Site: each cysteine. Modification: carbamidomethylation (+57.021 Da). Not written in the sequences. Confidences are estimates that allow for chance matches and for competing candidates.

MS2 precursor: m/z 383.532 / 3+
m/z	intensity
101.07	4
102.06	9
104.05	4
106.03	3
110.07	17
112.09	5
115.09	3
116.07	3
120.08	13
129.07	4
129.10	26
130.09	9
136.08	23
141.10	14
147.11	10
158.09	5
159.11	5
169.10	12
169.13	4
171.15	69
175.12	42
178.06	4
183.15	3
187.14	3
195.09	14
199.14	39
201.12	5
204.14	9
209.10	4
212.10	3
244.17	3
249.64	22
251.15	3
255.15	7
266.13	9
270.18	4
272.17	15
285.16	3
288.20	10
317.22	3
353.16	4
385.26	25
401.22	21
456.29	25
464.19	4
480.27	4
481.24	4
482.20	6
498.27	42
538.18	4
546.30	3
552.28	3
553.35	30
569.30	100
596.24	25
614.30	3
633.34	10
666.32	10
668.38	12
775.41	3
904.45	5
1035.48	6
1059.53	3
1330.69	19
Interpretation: GHASENPALPR
Probability correct: 99%
Bonds covered: 9 of 10 | Source protein: Acetyl-CoA carboxylase, putative (Tb08.10K10.720, Q57YR7) | Residues: 122-132 | Organism: Trypanosoma brucei | Cleavage: one end was not made by the enzyme
Matched peaks:
101.07	4	?
102.06	9	imm E
104.05	4	?
106.03	3	?
110.07	17	imm H
112.09	5	imm R-17
115.09	3	?
116.07	3	?
120.08	13	?
129.07	4	?
129.10	26	?
130.09	9	?
136.08	23	?
141.10	14	?
147.11	10	?
158.09	5	y1-17
159.11	5	?
169.10	12	?
169.13	4	?
171.15	69	?
175.12	42	y1
178.06	4	?
183.15	3	?
187.14	3	?
195.09	14	b2
199.14	39	?
201.12	5	?
204.14	9	?
209.10	4	?
212.10	3	?
244.17	3	?
249.64	22	?
251.15	3	?
255.15	7	y2-17
266.13	9	b3
270.18	4	?
272.17	15	y2
285.16	3	?
288.20	10	?
317.22	3	?
353.16	4	b4
385.26	25	y3
401.22	21	?
456.29	25	y4
464.19	4	b5-18
480.27	4	?
481.24	4	?
482.20	6	b5
498.27	42	?
538.18	4	?
546.30	3	?
552.28	3	?
553.35	30	y5
569.30	100	?
596.24	25	b6
614.30	3	?
633.34	10	?
666.32	10	?
668.38	12	?
775.41	3	?
904.45	5	?
1035.48	6	?
1059.53	3	?
1330.69	19	?

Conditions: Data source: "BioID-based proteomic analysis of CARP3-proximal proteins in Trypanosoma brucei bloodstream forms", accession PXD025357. The sample under study is from Trypanosoma brucei. Protein cleavage by trypsin. Instrument of acquisition: Q Exactive. Charge deconvolution was applied to those fragments whose charge was readable.